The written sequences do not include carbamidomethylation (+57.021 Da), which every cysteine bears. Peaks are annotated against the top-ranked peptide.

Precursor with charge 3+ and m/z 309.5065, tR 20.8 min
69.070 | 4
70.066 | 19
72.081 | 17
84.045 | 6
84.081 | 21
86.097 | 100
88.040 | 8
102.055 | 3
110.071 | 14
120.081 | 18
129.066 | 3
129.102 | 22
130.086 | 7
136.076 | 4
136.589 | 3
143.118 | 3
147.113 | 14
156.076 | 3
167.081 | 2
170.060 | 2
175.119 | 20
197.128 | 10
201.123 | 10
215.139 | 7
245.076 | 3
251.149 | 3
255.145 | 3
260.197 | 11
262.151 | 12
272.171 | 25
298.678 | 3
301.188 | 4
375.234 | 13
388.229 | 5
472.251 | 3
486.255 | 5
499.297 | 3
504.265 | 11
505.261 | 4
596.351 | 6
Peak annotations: 175.119 (y1 +R) | 272.171 (y2 +P) | 136.589 (y2++) | 499.297 (y5 +GGL) | 596.351 (y6 +P) | 298.678 (y6++) | 255.145 (y2-NH3) | 88.040 (a1) | 70.066 (immonium P) | 84.081 (immonium K-NH3) | 86.097 (immonium L/I)
Sequence: DSKPGGLPR, 99%
Mods: none | Chemical formula: C39H67N13O13 | Theoretical neutral mass: 925.4981 Da | Share of listed intensity explained: 49% | Cleavages seen: 4 of 8 | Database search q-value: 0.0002 | Source protein: Inactive phospholipase C-like protein 2 (Plcl2, Q8K394) | Species: Mus musculus | Order not shown by the fragments: D1-K3, G5-L7

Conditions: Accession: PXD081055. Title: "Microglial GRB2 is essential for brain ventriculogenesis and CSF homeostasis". The sample was sourced from Mus musculus. Experimental condition: material: whole brain; genotype: wild type (Grb2 fl/fl control). The proteins had been digested by trypsin. Measured on Q Exactive Plus (HCD).